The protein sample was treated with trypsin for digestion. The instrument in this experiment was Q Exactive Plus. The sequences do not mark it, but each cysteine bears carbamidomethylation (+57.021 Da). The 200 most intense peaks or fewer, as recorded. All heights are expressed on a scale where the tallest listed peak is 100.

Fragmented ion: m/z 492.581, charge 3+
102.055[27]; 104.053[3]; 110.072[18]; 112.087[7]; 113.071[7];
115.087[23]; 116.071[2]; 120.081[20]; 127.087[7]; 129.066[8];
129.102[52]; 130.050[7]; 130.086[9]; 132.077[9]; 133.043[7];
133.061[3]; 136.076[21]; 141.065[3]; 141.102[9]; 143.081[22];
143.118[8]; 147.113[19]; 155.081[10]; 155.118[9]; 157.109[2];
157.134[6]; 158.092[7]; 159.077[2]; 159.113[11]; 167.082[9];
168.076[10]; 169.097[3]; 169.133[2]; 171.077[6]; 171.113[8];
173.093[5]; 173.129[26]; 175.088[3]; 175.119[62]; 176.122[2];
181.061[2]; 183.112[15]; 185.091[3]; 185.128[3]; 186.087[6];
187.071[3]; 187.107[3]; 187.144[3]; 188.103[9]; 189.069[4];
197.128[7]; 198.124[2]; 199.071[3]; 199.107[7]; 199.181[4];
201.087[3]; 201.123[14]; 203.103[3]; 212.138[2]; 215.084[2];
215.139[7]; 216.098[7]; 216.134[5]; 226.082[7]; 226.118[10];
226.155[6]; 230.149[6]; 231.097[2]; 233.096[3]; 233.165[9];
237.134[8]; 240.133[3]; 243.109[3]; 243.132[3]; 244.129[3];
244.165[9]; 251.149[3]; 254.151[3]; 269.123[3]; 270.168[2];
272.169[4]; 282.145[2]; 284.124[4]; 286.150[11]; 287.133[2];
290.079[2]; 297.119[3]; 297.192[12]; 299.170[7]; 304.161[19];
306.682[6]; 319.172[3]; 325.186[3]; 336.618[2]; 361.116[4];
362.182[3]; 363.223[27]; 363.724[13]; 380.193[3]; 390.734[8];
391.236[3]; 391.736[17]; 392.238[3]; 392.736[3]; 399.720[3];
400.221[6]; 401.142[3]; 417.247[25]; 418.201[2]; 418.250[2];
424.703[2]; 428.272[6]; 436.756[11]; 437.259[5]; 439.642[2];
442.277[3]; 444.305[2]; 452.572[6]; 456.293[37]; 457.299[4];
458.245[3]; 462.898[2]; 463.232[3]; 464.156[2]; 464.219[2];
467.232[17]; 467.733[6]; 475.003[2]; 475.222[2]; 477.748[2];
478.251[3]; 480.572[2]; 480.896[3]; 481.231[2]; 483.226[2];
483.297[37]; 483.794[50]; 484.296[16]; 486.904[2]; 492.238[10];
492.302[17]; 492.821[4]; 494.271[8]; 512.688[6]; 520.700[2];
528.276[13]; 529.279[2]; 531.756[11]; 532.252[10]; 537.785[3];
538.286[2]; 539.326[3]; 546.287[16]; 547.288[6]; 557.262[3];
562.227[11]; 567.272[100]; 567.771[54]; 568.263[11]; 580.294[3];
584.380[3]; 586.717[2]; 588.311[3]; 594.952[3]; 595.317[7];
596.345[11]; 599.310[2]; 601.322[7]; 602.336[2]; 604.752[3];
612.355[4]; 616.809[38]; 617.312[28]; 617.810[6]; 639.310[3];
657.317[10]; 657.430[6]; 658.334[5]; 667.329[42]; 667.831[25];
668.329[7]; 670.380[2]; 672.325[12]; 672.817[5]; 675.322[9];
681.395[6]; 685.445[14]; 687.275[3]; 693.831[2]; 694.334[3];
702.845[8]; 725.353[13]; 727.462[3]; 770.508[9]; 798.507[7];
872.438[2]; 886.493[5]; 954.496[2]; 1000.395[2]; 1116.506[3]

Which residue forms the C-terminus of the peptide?
R = arginine.

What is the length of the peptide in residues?
Its length is 13 residues.

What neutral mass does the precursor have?
1474.721 Da, i.e. (m/z − 1.00728) × 3.

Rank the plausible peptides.
AATVAECAEELRR (high)

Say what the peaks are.
175.119,y1 +R
444.305,y3 +LR
467.232,y7²⁺
531.756,y8²⁺ +E
567.272,y9²⁺ +A
616.809,y10²⁺ +V
667.329,y11²⁺ +T
702.845,y12²⁺ +A
143.081,b2 +AA
244.129,b3 +T
157.109,y1-H2O
158.092,y1-NH3
1116.506,y9-NH3
694.334,y12-NH3²⁺
226.118,b3-H2O
325.186,b4-H2O
115.087,a2
216.134,a3
486.904,precursor-NH3³⁺
361.116,internal AEC
528.276,internal EELR
102.055,immonium E
112.087,immonium R-NH3
133.043,immonium C(cam)
176.122,y1+i
467.733,y7²⁺+i
529.279,internal EELR+i
567.771,y9²⁺+i
617.312,y10²⁺+i
617.810,y10²⁺+2i
667.831,y11²⁺+i
668.329,y11²⁺+2i

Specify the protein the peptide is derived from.
Uncharacterized protein (TGGT1_286650, S7UP61), residues 122 to 134.